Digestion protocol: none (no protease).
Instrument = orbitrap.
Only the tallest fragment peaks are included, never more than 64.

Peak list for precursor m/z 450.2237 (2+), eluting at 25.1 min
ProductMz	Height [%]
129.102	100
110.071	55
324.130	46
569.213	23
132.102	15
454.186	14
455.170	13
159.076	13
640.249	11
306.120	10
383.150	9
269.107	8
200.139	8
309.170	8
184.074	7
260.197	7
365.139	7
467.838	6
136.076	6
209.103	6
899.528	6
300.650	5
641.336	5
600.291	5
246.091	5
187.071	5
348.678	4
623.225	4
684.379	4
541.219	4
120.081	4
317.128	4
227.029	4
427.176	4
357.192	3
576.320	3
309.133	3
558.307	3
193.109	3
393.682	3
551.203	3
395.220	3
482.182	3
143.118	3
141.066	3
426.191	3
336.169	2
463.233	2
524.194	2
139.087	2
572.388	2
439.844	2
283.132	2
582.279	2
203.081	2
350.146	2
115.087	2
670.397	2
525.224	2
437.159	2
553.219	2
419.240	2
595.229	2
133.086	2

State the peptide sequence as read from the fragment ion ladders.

Precursor m/z 450.2237 at 2+ works out to 898.433 Da neutral mass.

y series, reading in from the C-terminus, initial value water plus a proton (19.018):
y1 132.102: +113.084 = L/I
y2 260.197: +128.095 = K
y? 576.320: +316.123 = a gap that this step does not resolve
Final y -> MH+: 323.12 = a gap consistent with H + W

b series, N-terminal end first, starting from the mass of a proton (1.007):
b? 187.071: +186.064 = a gap consistent with W, or A + D, or E + G
b? 324.130: +137.059 = H
b? 455.170: +131.040 = M
b? 569.213: +114.043 = N
b? 640.249: +71.036 = A
MH+ - H2O - last b ion: 241.18 = a gap consistent with K + L/I

So far the sequence reads [186.064]HMNAKL, with masses in place of the unread parts. I and L are not distinguished.

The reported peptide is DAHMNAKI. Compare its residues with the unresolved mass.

Gap 186.064 -> DA (186.064)
Total: 898.433 Da calculated, 898.433 Da from the precursor.

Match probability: 0.99
Peak labels: [(110.071, "immonium H"), (132.102, "y_1"), (159.076, "a_2"), (187.071, "b_2"), (200.139, "int. AK"), (209.103, "int. AH"), (246.091, "int. MN"), (260.197, "y_2"), (269.107, "int. HM"), (306.120, "b_3-H2O"), (317.128, "int. MNA"), (324.130, "b_3"), (348.678, "y_6-NH3++"), (357.192, "y_6++"), (383.150, "int. HMN"), (427.176, "a_4"), (437.159, "b_4-H2O"), (454.186, "int. AHMN"), (455.170, "b_4"), (541.219, "a_5"), (551.203, "b_5-H2O"), (569.213, "b_5"), (576.320, "y_5"), (623.225, "b_6-NH3"), (640.249, "b_6")]